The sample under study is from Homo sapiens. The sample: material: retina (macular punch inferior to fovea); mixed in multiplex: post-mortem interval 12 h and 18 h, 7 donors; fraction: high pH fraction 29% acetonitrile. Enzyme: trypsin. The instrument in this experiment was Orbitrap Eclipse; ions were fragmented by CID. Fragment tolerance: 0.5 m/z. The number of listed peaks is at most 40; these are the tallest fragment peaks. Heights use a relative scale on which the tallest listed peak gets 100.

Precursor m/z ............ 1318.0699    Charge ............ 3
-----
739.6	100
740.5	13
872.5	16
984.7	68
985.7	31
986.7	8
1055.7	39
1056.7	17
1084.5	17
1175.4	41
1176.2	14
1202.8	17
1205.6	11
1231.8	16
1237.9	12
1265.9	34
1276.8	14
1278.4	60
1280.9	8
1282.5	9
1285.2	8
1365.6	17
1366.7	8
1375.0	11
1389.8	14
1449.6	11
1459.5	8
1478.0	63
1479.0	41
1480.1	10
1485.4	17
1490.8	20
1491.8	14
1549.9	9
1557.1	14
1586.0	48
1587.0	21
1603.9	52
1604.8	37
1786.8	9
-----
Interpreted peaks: {"739.6": "y11^2", "984.7": "y6", "985.7": "y6 isotope", "1055.7": "y7", "1056.7": "y7 isotope", "1175.4": "y19^2", "1202.8": "b19^2", "1205.6": "b8", "1231.8": "y20^2", "1265.9": "y9-H2O", "1276.8": "b9", "1282.5": "y21^2", "1389.8": "b10", "1449.6": "b24^2", "1478.0": "y11", "1479.0": "y11 isotope", "1490.8": "b11", "1491.8": "b11 isotope", "1603.9": "b12", "1604.8": "b12 isotope"}
First choice: (+304.21)-TEADVEQQALTLPDLAEQFAPPDIAPPLLIK(+304.21)
Match confidence: 0.90
Chemical formula: C168[13C]14H293N37[15N]4O55; Intensity explained: 66%; Cleavages seen: 9 of 30; Protein's organism: Homo sapiens; Residues whose order the peaks leave open: T1-Q8, P13-F19, P21-I24, P26-K31